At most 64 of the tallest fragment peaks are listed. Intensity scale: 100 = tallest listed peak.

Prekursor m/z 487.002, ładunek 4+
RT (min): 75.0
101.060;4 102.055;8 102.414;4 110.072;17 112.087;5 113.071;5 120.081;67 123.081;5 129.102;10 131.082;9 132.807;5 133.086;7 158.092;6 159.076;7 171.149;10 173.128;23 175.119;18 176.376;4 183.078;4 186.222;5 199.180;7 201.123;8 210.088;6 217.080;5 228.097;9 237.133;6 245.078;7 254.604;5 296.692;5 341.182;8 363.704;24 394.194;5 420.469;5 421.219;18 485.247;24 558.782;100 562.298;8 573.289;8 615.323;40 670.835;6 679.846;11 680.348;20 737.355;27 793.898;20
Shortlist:
1) ASSIIDELFQDRFFTR [confident, 99%]
Modified residues: none; Calculated monoisotopic mass: 1943.9741 Da; Cleavages seen: 10 of 15; Protein: Clusterin (CLU, P10909); Species: Homo sapiens; Order not shown by the fragments: A1-S2, S3-I4, R12-T15
Assignments: y1 175.119, y5^2+ 363.704, y6^2+ 421.219, y7^2+ 485.247, y8^2+ 558.782, y9^2+ 615.323, y10^2+ 679.846, y11^2+ 737.355, y12^2+ 793.898, b2 159.076, y1-NH3 158.092, y10-H2O^2+ 670.835, b3-H2O 228.097, b4-H2O 341.182, a2 131.082, internal-SI-CO 173.128, internal-SI 201.123, internal-DE-CO 217.080, internal-DE 245.078, immonium E 102.055, immonium R-NH3 112.087, immonium F 120.081

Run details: Source species: Homo sapiens. The sample: material: ejaculated spermatozoa. Digestion of the proteins employed trypsin. The peptide ions were fragmented by HCD.